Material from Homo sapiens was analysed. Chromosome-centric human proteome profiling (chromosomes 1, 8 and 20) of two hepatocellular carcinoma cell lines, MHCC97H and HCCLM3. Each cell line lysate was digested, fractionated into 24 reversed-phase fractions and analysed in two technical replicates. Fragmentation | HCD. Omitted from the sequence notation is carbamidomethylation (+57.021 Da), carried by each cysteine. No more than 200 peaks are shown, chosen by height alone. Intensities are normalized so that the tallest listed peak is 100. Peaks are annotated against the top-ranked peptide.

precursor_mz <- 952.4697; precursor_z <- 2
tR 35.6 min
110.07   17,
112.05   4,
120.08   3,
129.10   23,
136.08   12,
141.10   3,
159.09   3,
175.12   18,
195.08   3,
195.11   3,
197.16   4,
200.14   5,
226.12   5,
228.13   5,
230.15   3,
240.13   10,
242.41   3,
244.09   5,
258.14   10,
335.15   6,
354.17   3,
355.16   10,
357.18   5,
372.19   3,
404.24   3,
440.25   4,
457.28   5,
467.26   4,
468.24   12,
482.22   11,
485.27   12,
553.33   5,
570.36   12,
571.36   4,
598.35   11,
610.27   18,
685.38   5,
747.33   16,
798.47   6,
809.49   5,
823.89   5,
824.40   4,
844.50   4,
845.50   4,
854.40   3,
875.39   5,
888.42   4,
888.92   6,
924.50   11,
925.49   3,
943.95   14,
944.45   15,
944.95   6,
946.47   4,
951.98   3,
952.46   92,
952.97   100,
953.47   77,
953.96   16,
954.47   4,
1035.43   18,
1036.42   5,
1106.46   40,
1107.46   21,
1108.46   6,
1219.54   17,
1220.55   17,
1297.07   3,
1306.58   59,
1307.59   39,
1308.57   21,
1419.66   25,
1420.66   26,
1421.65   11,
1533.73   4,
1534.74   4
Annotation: 110.07 immonium H, 120.08 immonium F, 175.12 y1, 200.14 int. NL-28, 228.13 int. NL, 230.15 a2, 240.13 b2-18, 244.09 int. EN, 258.14 b2, 335.15 y2, 354.17 b3-18, 355.16 b3-17, 357.18 int. ENL, 372.19 b3, 457.28 a4, 467.26 b4-18, 468.24 b4-17, 482.22 y3, 485.27 b4, 570.36 a5, 571.36 a5 iso1, 598.35 b5, 610.27 y4, 685.38 b6, 747.33 y5, 798.47 b7, 823.89 y13(2+), 824.40 y13(2+) iso1, 875.39 y6, 888.42 y14(2+), 888.92 y14(2+) iso1, 943.95 p-17(2+), 944.45 p-17(2+) iso1, 944.95 p-17(2+) iso2, 952.46 p(2+), 952.97 p(2+) iso1, 953.47 p(2+) iso2, 1035.43 y7, 1106.46 y8, 1107.46 y8 iso1, 1108.46 y8 iso2, 1219.54 y9, 1220.55 y9 iso1, 1306.58 y10, 1419.66 y11, 1420.66 y11 iso1, 1421.65 y11 iso2
ID: KENLLSLACQHQFCR (0.99)
Mods: only the fixed ones; Chemical formula: C80H130N26O24S2; Theoretical neutral mass: 1902.9193 Da; Bond coverage: 14 of 14; From protein: E3 ubiquitin-protein ligase ARIH2 (ARIH2, O95376); Organism: Homo sapiens; Order taken from the database: none